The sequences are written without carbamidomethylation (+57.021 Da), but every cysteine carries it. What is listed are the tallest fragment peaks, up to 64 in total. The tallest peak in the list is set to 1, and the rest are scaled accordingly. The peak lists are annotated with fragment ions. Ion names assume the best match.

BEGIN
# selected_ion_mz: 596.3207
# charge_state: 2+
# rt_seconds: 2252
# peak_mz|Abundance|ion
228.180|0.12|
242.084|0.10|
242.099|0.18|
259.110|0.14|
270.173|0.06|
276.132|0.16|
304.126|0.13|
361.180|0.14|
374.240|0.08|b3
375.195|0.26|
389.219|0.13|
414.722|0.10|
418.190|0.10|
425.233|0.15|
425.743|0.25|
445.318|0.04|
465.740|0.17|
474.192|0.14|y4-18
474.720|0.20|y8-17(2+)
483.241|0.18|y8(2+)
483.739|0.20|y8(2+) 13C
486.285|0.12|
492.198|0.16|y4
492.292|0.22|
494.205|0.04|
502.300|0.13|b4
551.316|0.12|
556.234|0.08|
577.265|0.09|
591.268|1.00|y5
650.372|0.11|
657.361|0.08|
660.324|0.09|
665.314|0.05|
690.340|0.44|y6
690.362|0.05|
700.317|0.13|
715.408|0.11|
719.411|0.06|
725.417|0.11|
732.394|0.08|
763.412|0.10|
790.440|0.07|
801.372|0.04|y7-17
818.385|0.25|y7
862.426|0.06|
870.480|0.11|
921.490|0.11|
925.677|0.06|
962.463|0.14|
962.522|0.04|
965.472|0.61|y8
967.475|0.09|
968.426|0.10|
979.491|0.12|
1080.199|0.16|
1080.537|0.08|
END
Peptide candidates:
* ILFQVVSDDR (99%)
Modified residues: none
Molecular formula: C53H86N14O17
Theoretical neutral mass: 1190.6295 Da
Error: -2.3 ppm
Backbone bonds with an ion: 5 of 9
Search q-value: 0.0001
From protein: DUF2491 domain-containing protein (CCNA_02449, A0A0H3C9T3)
Position in protein: 79-88
Species: Caulobacter vibrioides
Precursor neutral mass: 1190.627 Da
Specificity: one end was not made by the enzyme
Residues the ladder does not order: S7-R10

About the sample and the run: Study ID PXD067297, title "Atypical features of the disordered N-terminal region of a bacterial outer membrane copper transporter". Sample from Caulobacter vibrioides NA1000. The sample: strain: NA1000; medium: PYE. Enzymatic digestion was performed using trypsin. The spectra were recorded on timsTOF Pro.